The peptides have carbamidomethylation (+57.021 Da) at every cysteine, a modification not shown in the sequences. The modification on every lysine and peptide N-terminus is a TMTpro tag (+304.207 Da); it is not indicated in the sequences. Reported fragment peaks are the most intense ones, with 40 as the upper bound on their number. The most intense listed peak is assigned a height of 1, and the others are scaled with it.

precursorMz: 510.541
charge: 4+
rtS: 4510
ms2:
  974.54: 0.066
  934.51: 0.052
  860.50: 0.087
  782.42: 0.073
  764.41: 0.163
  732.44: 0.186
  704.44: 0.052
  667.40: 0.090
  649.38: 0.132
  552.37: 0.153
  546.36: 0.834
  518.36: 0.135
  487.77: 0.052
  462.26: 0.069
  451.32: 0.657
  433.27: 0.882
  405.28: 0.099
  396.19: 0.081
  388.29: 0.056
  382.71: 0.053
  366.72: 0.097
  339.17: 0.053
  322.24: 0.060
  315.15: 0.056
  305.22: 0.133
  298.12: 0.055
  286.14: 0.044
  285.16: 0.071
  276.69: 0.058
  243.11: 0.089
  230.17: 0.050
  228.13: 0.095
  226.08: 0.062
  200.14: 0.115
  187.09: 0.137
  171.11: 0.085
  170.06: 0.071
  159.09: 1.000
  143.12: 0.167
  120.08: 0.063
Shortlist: {"QIWQNLGLDDTK": "almost certain"}
Elemental formula: C79[13C]14H149N19[15N]4O27 | Monoisotopic mass: 2038.1344 Da | Intensity explained: 86% | Cleavages seen: 9 of 11 | From protein: Alanine--tRNA ligase, cytoplasmic (AARS1, P49588) | Protein positions: 154-165 | Observed mass: 2038.135 Da | Order not fixed by the main ion series: L6-L8
Assignments: 143.12 = LG-CO internal; 159.09 = imm W; 171.11 = LG internal; 200.14 = NL-CO internal; 228.13 = NL internal; 243.11 = QN internal; 276.69 = y2++; 285.16 = NLG internal; 286.14 = GLD internal; 305.22 = cleaved tag; 315.15 = WQ internal; 382.71 = y4-H2O++; 405.28 = a1; 433.27 = b1; 451.32 = y1; 518.36 = a2; 546.36 = b2; 552.37 = y2; 649.38 = y3-H2O; 667.40 = y3; 704.44 = a3; 732.44 = b3; 764.41 = y4-H2O; 782.42 = y4; 860.50 = b4; 934.51 = y6-H2O; 974.54 = b5

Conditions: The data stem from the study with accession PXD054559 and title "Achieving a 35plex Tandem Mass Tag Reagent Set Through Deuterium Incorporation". Species sampled: Homo sapiens. Sample conditions: material: cells. The proteins underwent trypsin digestion. The fragmentation method was HCD.